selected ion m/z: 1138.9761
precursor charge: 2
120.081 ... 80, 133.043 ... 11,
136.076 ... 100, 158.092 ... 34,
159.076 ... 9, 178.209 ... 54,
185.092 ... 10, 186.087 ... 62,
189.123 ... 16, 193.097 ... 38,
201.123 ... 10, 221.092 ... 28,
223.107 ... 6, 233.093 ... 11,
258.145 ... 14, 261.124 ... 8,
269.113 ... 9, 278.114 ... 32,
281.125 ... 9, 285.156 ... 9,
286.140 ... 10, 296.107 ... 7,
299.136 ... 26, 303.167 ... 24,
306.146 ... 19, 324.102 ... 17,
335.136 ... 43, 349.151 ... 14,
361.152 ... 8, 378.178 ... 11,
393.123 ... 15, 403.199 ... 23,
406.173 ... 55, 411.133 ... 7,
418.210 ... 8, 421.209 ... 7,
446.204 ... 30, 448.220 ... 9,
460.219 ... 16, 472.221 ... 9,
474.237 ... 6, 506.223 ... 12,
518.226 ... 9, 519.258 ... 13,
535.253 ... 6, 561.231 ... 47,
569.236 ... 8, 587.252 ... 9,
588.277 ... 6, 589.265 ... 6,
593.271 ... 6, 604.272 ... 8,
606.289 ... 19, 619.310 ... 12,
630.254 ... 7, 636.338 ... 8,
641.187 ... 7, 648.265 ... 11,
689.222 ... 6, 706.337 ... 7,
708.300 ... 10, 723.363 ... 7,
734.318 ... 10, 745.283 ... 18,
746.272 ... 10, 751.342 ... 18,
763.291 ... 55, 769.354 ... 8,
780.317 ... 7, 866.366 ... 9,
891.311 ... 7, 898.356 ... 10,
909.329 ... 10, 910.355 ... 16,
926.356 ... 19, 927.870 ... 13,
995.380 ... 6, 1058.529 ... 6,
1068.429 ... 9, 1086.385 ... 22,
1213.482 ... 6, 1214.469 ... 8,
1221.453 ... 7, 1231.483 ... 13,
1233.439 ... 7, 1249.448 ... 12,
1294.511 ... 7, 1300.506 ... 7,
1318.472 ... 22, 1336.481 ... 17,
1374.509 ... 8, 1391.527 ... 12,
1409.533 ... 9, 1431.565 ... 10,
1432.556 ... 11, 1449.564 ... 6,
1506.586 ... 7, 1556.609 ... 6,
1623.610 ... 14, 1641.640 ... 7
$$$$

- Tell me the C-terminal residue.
  Valine (V).

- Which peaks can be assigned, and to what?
  - 189.123: y2 +AV
- 303.167: y3 +N
- 636.338: y6 +LGY
- 723.363: y7 +S
- 159.076: b2 +SA
- 306.146: b3 +F
- 403.199: b4 +P
- 604.272: b6 +SN
- 751.342: b7 +F
- 866.366: b8 +D
- 1068.429: b10 +SD
- 1231.483: b11 +Y
- 1391.527: b12 +C[Carbamidomethyl]
- 285.156: y3-H2O
- 286.140: y3-NH3
- 448.220: y4-H2O
- 506.223: y5-NH3
- 619.310: y6-NH3
- 706.337: y7-NH3
- 472.221: b5-H2O
- 587.252: b6-NH3
- 734.318: b7-NH3
- 1213.482: b11-H2O
- 1214.469: b11-NH3
- 1374.509: b12-NH3
- 1623.610: b14-H2O
- 258.145: int(SLG)
- 281.125: int(PSN-H2O)
- 299.136: int(PSN)
- 335.136: int(GYN)
- 349.151: int(SNF)
- 393.123: int(C[Carbamidomethyl]YS-H2O)
- 406.173: int(GYNA)
- 411.133: int(C[Carbamidomethyl]YS)
- 421.209: int(YSLG)
- 446.204: int(FPSN)
- 561.231: int(PSNFD)
- 648.265: int(PSNFDS)
- 120.081: Imm-F
- 133.043: Imm-C(cam)
- 136.076: Imm-Y

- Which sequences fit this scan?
  1) SAFPSNFDSDYC[Carbamidomethyl]YSLGYNAV, 99%

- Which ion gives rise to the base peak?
  m/z 136.076 is due to Imm-Y, that is, the immonium ion of tyrosine.

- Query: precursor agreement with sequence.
  With a calculated m/z of 1138.9757, the error comes to +0.4 ppm.

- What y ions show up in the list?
  y2, y3, y6 and y7.